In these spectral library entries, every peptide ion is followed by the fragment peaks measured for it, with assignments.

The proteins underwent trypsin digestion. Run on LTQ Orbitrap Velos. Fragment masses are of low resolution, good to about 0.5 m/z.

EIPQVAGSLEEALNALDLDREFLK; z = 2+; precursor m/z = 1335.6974
549.35	51	b5-18
564.38	62	?
692.50	259	y5
693.40	55	y5 iso1
764.31	53	b8-18
782.38	41	b8
807.43	56	y6
911.54	55	?
920.56	420	y7
921.62	129	y7 iso1
922.67	42	?
982.45	62	?
1002.75	40	?
1017.52	73	y8-18
1035.59	101	y8
1036.60	91	?
1052.94	77	?
1095.69	59	?
1102.37	36	y20^2
1148.58	97	y9
1149.65	60	y9 iso1
1151.16	42	?
1188.65	56	?
1197.34	45	?
1205.85	158	y22-18^2
1206.71	174	b12-18
1213.63	38	?
1214.88	999	y22^2
1215.64	304	?
1219.66	85	y10
1220.64	67	y10 iso1
1224.74	39	b12
1262.98	48	?
1270.95	63	?
1272.02	55	?
1280.90	56	?
1313.82	39	?
1316.74	106	y11-17
1317.90	176	?
1318.72	128	?
1446.85	85	y12
1447.81	45	y12 iso1
1504.68	67	?
1505.74	54	?
1508.72	80	?
1509.73	57	?
1517.86	140	y13
1518.91	117	y13 iso1
1519.90	40	?
1629.90	44	y14-17
1646.85	102	y14
1647.84	84	y14 iso1
1648.86	54	?
1736.79	48	?
1750.82	37	b17
1758.91	37	y15-17
1776.02	94	y15
1776.99	66	y15 iso1
1777.98	36	?
1889.08	39	y16
1890.07	38	y16 iso1
1976.07	43	y17
1977.02	50	y17 iso1
1979.01	36	b19
Assignment confidence: 99%

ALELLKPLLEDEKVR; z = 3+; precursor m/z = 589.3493
205.06	91	?
259.18	86	?
304.18	180	?
314.27	43	b3
427.43	53	b4
436.98	723	?
437.86	86	?
440.37	35	?
444.92	46	y7^2
456.51	38	?
486.53	120	?
518.32	44	?
522.25	125	b5-18 or y13-18^3
528.12	181	y13^3
531.42	41	y4
540.50	48	b5
544.49	74	?
545.51	56	?
549.77	93	y9^2
550.50	86	?
554.01	49	?
564.61	46	?
566.07	206	?
567.05	124	?
567.97	33	?
568.97	43	?
570.20	83	?
571.39	110	?
572.42	50	?
573.52	34	?
574.62	41	?
575.48	59	?
576.63	63	?
577.77	72	?
579.19	88	?
580.07	82	?
614.07	166	y10^2
614.97	35	?
629.06	96	?
646.45	58	y5
661.47	65	?
670.66	207	y11^2
671.55	48	?
674.57	37	?
675.66	35	?
696.48	51	?
714.06	161	?
727.16	257	y12^2
728.03	63	?
732.45	83	?
757.59	41	?
769.71	39	?
775.50	98	y6
776.58	49	y6 iso1
782.74	114	?
789.65	37	?
791.72	582	y13^2
792.57	132	?
872.56	999	?
873.53	431	?
874.55	121	?
888.46	51	y7
1098.62	64	y9
1099.61	45	y9 iso1
Assignment confidence: 99%

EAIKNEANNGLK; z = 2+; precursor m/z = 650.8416
317.21	51	y3
392.12	24	?
432.23	29	?
477.31	17	?
486.08	21	?
494.50	93	y9^2
495.37	29	?
512.41	18	?
521.42	21	?
522.43	16	?
538.31	37	b5-18
545.40	30	y5
546.32	28	?
550.99	108	y10^2
551.96	29	?
556.33	19	?
586.41	80	y11^2
587.34	54	?
588.31	22	?
589.31	16	?
592.08	22	?
593.23	18	?
594.94	18	?
598.10	16	?
599.08	19	?
603.29	22	?
604.39	27	?
605.44	22	?
606.30	33	?
607.30	46	?
608.32	19	?
615.32	20	?
616.33	67	y6
617.30	62	?
618.34	16	?
619.51	20	?
620.41	35	?
621.47	33	?
623.48	16	?
624.56	26	?
625.45	19	?
628.52	17	?
632.38	125	?
633.46	292	?
634.35	120	?
635.40	16	?
641.05	128	?
642.10	999	precursor-18^2
642.91	424	?
685.33	20	b6
745.37	39	y7
746.44	33	?
773.46	20	?
842.39	22	?
843.46	20	?
859.38	158	y8
860.36	173	?
861.37	67	?
870.40	19	b8
967.43	18	?
985.47	35	?
987.47	35	y9
988.51	36	?
989.47	17	?
Assignment confidence: 99%

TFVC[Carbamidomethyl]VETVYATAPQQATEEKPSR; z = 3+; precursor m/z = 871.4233
607.33	75	b5
635.99	206	y11^2
671.50	240	y12^2
688.38	57	?
720.58	129	b13^2
721.67	263	?
722.48	180	?
755.61	84	?
757.51	266	y14^2
758.37	90	?
762.70	70	?
763.56	65	?
782.56	58	?
788.96	398	y21^3
801.40	70	?
807.46	121	?
808.45	59	?
813.56	89	?
819.25	77	?
827.53	107	?
828.49	62	?
830.61	67	?
831.94	59	?
835.30	114	?
836.48	72	?
837.44	98	b7
839.04	999	y15^2
840.04	296	?
841.19	67	?
843.25	73	?
849.15	63	?
850.11	58	?
851.36	84	?
852.53	194	?
853.48	470	?
854.48	329	?
855.44	122	?
857.20	56	?
858.39	69	?
859.25	84	?
861.28	76	?
862.13	81	?
888.63	185	y16^2
918.38	114	b8-18
919.49	97	?
936.43	63	b8
939.08	328	y17^2
940.06	86	?
983.58	87	?
994.68	63	?
1003.68	676	y18^2
1004.56	310	?
1053.21	423	y19^2
1054.07	133	?
1124.29	59	?
1125.22	59	?
1133.23	790	y20^2
1134.15	554	?
1135.28	110	?
1182.73	643	y21^2
1183.60	392	?
1192.11	126	?
1215.47	58	?
1240.76	59	?
Assignment confidence: 99%